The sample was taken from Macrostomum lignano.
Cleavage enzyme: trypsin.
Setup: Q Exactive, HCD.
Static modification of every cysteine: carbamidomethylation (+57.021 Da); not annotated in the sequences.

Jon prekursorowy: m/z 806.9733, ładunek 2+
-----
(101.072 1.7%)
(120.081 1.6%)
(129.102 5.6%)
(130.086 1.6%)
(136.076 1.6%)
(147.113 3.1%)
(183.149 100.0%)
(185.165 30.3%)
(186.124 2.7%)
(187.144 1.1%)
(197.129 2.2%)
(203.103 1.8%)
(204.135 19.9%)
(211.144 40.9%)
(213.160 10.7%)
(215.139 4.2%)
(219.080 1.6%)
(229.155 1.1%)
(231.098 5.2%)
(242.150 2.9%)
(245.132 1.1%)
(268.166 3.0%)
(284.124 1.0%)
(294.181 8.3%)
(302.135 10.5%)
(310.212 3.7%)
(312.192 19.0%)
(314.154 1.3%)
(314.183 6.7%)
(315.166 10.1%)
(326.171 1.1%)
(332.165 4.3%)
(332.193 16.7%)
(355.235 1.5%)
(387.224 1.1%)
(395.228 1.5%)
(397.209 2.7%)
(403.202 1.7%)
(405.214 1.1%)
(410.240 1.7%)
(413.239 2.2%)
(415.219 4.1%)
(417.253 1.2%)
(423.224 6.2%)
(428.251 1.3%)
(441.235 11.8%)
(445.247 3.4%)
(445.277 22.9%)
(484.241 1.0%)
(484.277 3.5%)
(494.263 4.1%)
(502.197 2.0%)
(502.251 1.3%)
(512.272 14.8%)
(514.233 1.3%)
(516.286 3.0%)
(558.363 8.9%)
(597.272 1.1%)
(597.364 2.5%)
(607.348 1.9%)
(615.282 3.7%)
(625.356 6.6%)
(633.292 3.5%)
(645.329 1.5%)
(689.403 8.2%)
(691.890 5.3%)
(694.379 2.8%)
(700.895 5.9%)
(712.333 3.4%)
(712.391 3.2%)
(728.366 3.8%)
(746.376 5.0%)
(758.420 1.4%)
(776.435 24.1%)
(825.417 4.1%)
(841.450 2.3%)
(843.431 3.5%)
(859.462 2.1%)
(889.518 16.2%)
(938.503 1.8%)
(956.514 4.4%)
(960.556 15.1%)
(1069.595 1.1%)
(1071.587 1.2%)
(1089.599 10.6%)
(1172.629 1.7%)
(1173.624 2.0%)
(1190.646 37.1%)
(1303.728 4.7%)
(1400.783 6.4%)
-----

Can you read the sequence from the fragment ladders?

The 2+ precursor ion, m/z 806.9733, has neutral mass 1611.932 Da.

For the y series, read from the C-terminus and start from water plus a proton (19.018):
y1 147.113: +128.095 = K
y2 204.135: +57.022 = G
y3 332.193: +128.058 = Q
y4 445.277: +113.084 = L/I
y5 558.363: +113.086 = L/I
y6 689.403: +131.040 = M
y7 776.435: +87.032 = S
y8 889.518: +113.083 = L/I
y9 960.556: +71.038 = A
y10 1089.599: +129.043 = E
y11 1190.646: +101.047 = T
y12 1303.728: +113.082 = L/I
y13 1400.783: +97.055 = P
Subtract the last y ion from the whole peptide (MH+): 212.16 = a gap, perhaps L/I + V

Start at 1.007 (a proton) and follow the b series from the N-terminus:
b2 213.160: +212.153 = a gap, perhaps L/I + V
b3 310.212: +97.052 = P

Combined: {212.153}PLTEALSMLLQGK. These steps give only the mass of each gap. Read L as L or I.

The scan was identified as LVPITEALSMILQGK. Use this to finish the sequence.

Gap 212.153 -> LV (212.152)
Peptide mass: 1611.927 Da (calculated).

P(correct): 0.99
Assignments: internal PI-CO at 183.149, internal PI at 211.144, y11 at 1190.646, a2 at 185.165, y7 at 776.435, y4 at 445.277, y2 at 204.135, internal PIT at 312.192, y3 at 332.193, y8 at 889.518, y9 at 960.556, internal PITEA at 512.272, internal PITE at 441.235, b2 at 213.160, y10 at 1089.599, internal TEA at 302.135, y3-NH3 at 315.166, y5 at 558.363, internal PIT-H2O at 294.181, y6 at 689.403, y3-H2O at 314.183, internal PITEAL at 625.356, y13 at 1400.783, y13^2+ at 700.895, y1-H2O at 129.102, y13-H2O^2+ at 691.890, internal TE at 231.098, y12 at 1303.728, internal LSM at 332.165, internal IT at 215.139, internal ITEA at 415.219, b3 at 310.212, internal LSMI at 445.247, y1 at 147.113, internal LQ at 242.150, y2-H2O at 186.124, internal VP at 197.129, y11-NH3 at 1173.624, internal TE-CO at 203.103, y11-H2O at 1172.629, immonium Q at 101.072, internal ALSM at 403.202, y1-NH3 at 130.086, internal SM at 219.080, internal ILQ at 355.235, y7-H2O at 758.420, y4-NH3 at 428.251, internal LSM-H2O at 314.154, y10-H2O at 1071.587, internal MI at 245.132, internal IT-CO at 187.144, internal TEA-H2O at 284.124